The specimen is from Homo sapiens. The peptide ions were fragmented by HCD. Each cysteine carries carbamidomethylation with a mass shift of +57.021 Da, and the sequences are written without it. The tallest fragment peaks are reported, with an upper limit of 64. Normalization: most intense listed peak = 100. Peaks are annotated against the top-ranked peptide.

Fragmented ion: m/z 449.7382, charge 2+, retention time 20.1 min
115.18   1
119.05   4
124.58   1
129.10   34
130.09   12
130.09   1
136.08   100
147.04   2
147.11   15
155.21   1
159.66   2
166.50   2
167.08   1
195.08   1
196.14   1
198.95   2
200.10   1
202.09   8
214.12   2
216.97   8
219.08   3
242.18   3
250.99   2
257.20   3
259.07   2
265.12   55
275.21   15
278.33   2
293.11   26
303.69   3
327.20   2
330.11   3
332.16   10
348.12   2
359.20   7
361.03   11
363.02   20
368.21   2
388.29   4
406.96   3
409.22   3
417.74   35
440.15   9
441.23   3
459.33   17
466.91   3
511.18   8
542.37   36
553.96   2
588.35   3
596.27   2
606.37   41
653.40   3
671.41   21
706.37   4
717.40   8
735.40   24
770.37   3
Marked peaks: 129.10 y1-H2O; 130.09 y1-NH3; 136.08 imm. Y; 147.11 y1; 219.08 internal M[+15.9949]A; 242.18 internal LK; 257.20 y2-H2O; 265.12 a2; 275.21 y2; 293.11 b2; 303.69 y5 2+; 330.11 internal EM[+15.9949]A-H2O; 332.16 internal M[+15.9949]AL; 348.12 internal EM[+15.9949]A; 359.20 y6-H2O 2+; 368.21 y6 2+; 388.29 y3; 417.74 precursor-CH4SO 2+; 440.15 b3; 441.23 precursor-NH3 2+; 459.33 y4; 511.18 b4; 542.37 y5-CH4SO; 606.37 y5; 671.41 y6-CH4SO; 717.40 y6-H2O; 735.40 y6
Best hit: YEM[+15.9949]ALKK [secure]
Mods: oxidation on M3
Chemical formula: C40H67N9O12S
Precursor mass error: -1.3 ppm
Intensity explained: 83%
Source protein: Glycolipid transfer protein (GLTP, Q9NZD2)
Residues: 132-138
Precursor neutral mass: 897.462 Da
Order taken from the database: none